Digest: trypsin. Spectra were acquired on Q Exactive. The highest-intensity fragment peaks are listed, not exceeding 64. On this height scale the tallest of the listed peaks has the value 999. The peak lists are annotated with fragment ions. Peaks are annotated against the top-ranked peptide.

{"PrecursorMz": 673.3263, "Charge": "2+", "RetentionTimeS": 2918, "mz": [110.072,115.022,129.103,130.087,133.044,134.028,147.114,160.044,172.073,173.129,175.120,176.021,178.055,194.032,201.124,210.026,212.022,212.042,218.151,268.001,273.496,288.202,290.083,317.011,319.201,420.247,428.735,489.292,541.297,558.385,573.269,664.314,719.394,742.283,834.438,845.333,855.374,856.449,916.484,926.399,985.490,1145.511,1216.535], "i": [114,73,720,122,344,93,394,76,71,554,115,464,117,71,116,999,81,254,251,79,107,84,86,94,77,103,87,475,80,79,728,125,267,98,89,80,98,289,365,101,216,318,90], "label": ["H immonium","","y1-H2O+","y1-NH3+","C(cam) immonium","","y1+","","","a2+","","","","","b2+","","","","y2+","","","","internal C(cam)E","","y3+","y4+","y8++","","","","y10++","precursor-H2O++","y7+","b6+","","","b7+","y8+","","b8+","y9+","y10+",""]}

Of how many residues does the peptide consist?
Its length is 12 residues.

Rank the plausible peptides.
SLC(cam)EHDLATTAK
Assignment confidence: 99%
Other possibilities: none

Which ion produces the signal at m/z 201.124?
The peak at m/z 201.124 is b2+: the first 2 residues (SL), charge 1+.

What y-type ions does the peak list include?
y1, y2, y3, y4, y7, y8, y9 and y10.

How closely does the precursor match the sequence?
Taking 673.3245 as the calculated m/z, the error equals +2.7 ppm.